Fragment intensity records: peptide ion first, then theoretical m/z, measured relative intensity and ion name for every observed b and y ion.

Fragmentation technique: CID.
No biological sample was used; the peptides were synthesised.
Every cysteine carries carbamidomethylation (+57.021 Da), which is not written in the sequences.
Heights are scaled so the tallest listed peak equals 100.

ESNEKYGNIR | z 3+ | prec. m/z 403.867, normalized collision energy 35
175.119 11 y1
201.627 7 y3 2+
217.082 2 b2
288.203 26 y2
311.669 21 y5 2+
331.125 2 b3
376.167 100 b6 2+
402.246 3 y3
440.238 23 y7 2+
459.267 79 y4
460.167 16 b4
461.699 3 b8 2+
497.259 15 y8 2+
518.241 2 b9 2+
540.775 3 y9 2+
588.262 5 b5
622.331 7 y5

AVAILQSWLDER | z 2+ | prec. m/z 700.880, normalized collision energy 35
242.150 12 b3
304.162 25 y2
355.234 29 b4
403.196 4 y6 2+
419.188 39 y3
467.225 4 y7 2+
468.318 37 b5
523.767 8 y8 2+
532.273 31 y4
580.309 24 y9 2+
596.377 47 b6
615.828 8 y10 2+
665.362 16 y11 2+
683.409 100 b7
718.352 41 y5
805.384 96 y6
869.488 18 b8
933.442 82 y7
982.572 31 b9
1046.526 61 y8
1097.599 18 b10
1159.611 20 y9
1226.642 12 b11

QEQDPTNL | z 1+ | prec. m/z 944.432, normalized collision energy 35
347.193 2 y3
386.167 2 b3
444.245 100 y4
501.194 26 b4
559.272 30 y5
598.247 4 b5
687.331 36 y6
699.294 18 b6
813.337 72 b7
816.373 3 y7

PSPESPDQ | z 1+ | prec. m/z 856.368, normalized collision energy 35
359.156 14 y3
411.187 4 b4
446.188 17 y4
498.219 16 b5
595.272 2 b6
672.284 100 y6
710.299 53 b7
759.316 9 y7

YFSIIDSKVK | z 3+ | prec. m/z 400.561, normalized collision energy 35
147.113 2 y1
231.158 27 y4 2+
246.181 2 y2
288.671 3 y5 2+
311.139 26 b2
345.213 8 y6 2+
445.271 100 y8 2+
461.308 5 y4
511.255 4 b4
518.805 25 y9 2+
576.335 16 y5
689.419 16 y6
739.366 3 b6

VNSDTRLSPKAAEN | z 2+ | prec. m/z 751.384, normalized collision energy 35
214.119 2 b2
262.103 3 y2
333.140 2 y3
404.178 15 y4
416.178 6 b4
493.275 2 y9 2+
517.225 2 b5
532.273 7 y5
543.799 41 y10 2+
549.799 3 b10 2+
585.317 52 b11 2+
601.312 2 y11 2+
620.836 33 b12 2+
629.325 31 y6
644.828 13 y12 2+
673.326 33 b6
685.357 66 b13 2+
701.850 26 y13 2+
716.357 27 y7
786.410 22 b7
829.441 4 y8
873.442 100 b8
970.495 2 b9
985.543 3 y9
1086.590 8 y10
1098.590 23 b10
1169.627 16 b11
1240.664 6 b12

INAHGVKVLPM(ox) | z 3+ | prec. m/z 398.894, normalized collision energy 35
166.053 6 y1
228.134 5 b2
263.106 23 y2
380.225 1 y7 2+
410.245 1 b8 2+
436.230 2 b4
448.755 5 y8 2+
466.787 24 b9 2+
475.258 2 y4
484.273 27 y9 2+
515.314 13 b10 2+
541.295 100 y10 2+
592.320 3 b6
603.353 2 y5
759.443 2 y7
819.484 2 b8